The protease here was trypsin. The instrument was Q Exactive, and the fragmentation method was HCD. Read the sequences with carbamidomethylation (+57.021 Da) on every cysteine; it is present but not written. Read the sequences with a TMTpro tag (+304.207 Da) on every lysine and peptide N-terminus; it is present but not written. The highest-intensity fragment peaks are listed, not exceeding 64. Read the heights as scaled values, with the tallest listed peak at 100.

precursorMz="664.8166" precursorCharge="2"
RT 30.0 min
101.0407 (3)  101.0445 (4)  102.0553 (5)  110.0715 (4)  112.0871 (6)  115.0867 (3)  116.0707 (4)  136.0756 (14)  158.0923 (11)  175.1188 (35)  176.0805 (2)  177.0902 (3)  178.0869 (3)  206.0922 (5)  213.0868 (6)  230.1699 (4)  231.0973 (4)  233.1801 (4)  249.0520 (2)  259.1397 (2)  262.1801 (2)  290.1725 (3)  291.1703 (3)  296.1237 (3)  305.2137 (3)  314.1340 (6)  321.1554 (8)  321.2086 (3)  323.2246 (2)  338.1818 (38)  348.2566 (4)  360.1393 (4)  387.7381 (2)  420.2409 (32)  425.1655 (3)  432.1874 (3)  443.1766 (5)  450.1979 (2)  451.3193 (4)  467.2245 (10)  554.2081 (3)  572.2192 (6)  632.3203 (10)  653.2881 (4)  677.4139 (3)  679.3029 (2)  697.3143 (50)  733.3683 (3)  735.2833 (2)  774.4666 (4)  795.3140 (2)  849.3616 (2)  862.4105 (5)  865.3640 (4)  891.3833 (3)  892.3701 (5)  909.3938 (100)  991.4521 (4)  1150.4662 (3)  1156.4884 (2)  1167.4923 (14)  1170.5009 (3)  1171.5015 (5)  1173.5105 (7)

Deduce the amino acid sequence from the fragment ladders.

Precursor m/z 664.8166, charge 2+, neutral mass 1327.619 Da.

For the y series, read from the C-terminus and start from water plus a proton (19.018):
y1 175.1188: +156.1010 = R
y2 338.1818: +163.0630 = Y
y3 467.2245: +129.0427 = E
y5 697.3143: +230.0898 = a gap that could be E + T, or M + V
y7 909.3938: +212.0795 = a gap that could be D + P
Last y ion to MH+: 419.23 = D with the terminal +304.21

Series: b; read from: N-terminus; start: a proton (1.007):
b1 420.2409: +419.2336 = D with the terminal +304.21
b3 632.3203: +212.0794 = a gap that could be D + P
b4 733.3683: +101.0480 = T
b5 862.4105: +129.0422 = E
b6 991.4521: +129.0416 = E
Gap between the last b ion and the whole peptide (MH+, less water): 319.16 = a gap that could be R + Y

Together the steps give D[212.0794 Da]TEEYR, with each open stretch written as its mass.

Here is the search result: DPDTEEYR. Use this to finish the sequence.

212.0794 = PD (calculated 212.080)
Calculated mass 1327.622 Da; observed 1327.619 Da.

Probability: 99%
Peak identities:
175.1188 y1 +R
338.1818 y2 +Y
467.2245 y3 +E
697.3143 y5 +TE
909.3938 y7 +PD
420.2409 b1 +D
632.3203 b3 +PD
733.3683 b4 +T
862.4105 b5 +E
991.4521 b6 +E
158.0923 y1-NH3
321.1554 y2-NH3
450.1979 y3-NH3
679.3029 y5-H2O
795.3140 y6-NH3
891.3833 y7-H2O
892.3701 y7-NH3
213.0868 int PD
231.0973 int TE
296.1237 int PDT-H2O
314.1340 int PDT
360.1393 int TEE
443.1766 int PDTE
572.2192 int PDTEE
735.2833 int PDTEEY
102.0553 imm(E)
112.0871 imm(R-NH3)
136.0756 imm(Y)
305.2137 whole tag